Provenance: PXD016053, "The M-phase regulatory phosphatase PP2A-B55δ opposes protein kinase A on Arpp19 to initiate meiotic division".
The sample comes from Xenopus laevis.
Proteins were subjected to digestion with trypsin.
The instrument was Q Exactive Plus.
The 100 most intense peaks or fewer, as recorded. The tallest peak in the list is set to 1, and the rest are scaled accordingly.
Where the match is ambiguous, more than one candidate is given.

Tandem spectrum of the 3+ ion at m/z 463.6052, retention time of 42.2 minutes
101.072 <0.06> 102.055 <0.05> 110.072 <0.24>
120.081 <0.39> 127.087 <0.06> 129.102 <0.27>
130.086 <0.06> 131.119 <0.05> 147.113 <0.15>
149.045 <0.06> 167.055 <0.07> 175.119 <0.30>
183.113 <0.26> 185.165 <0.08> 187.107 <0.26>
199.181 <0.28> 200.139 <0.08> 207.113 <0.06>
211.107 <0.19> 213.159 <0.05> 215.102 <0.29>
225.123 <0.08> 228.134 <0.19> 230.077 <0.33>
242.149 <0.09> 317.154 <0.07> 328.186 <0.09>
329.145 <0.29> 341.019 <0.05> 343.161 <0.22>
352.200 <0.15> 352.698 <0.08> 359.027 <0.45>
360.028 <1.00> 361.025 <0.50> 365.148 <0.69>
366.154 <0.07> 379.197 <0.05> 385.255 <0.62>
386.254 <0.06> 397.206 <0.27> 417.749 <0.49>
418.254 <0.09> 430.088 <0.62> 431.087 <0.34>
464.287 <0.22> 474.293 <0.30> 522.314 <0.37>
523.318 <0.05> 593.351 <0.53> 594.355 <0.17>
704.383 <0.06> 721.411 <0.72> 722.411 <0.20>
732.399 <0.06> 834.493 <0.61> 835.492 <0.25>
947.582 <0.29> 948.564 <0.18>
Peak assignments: 175.119 -> y1 | 385.255 -> y3 | 522.314 -> y4 | 593.351 -> y5 | 721.411 -> y6 | 834.493 -> y7 | 417.749 -> y7++ | 947.582 -> y8 | 474.293 -> y8++ | 228.134 -> b2 | 343.161 -> b3 | 704.383 -> y6-NH3 | 211.107 -> b2-NH3 | 200.139 -> a2 | 185.165 -> internal-VI-CO | 187.107 -> internal-DV-CO | 213.159 -> internal-VI | 215.102 -> internal-DV | 230.077 -> internal-ND | 242.149 -> internal-LQ | 328.186 -> internal-DVI | 329.145 -> internal-NDV | 101.072 -> imm Q | 110.072 -> imm H | 418.254 -> y7++ 13C | 523.318 -> y4 13C | 594.355 -> y5 13C | 722.411 -> y6 13C | 835.492 -> y7 13C
Proposed sequence: LNDVILQAHPIR (0.99)
Modifications: none
Precursor mass error: +0.1 ppm
Bonds covered: 9 of 11
Order not shown by the fragments: L1-N2, P10-I11